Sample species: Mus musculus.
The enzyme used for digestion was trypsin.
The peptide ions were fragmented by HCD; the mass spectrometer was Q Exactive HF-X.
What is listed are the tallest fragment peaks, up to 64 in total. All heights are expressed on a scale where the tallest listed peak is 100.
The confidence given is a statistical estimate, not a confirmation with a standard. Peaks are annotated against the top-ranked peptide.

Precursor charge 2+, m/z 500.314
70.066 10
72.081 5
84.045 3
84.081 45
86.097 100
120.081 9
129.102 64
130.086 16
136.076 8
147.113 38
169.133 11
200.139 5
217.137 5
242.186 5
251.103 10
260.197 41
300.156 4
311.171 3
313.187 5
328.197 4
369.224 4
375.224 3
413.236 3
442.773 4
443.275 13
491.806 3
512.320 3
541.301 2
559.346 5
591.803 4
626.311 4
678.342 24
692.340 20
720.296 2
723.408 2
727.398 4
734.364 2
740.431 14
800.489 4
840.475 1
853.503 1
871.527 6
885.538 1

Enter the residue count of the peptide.
9 amino acid residues.

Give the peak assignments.
147.113 y1 +K
260.197 y2 +I
375.224 y3 +D
559.346 y5 +AL
800.489 y7 +QI
871.527 y8 +A
200.139 b2 +KA
328.197 b3 +Q
512.320 b5 +IA
740.431 b7 +LD
129.102 y1-H2O
130.086 y1-NH3
242.186 y2-H2O
311.171 b3-NH3
723.408 b7-NH3
300.156 int ALD
313.187 int AQI
84.045 Imm-Q-NH3
84.081 Imm-K-NH3
86.097 Imm-L/I

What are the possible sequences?
KAQIALDIK
Match confidence: secure

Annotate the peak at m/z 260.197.
The peak at m/z 260.197 belongs to y2, i.e. the last 2 residues (IK), charge 1+.

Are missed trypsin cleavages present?
Count: 1. Location: after K1.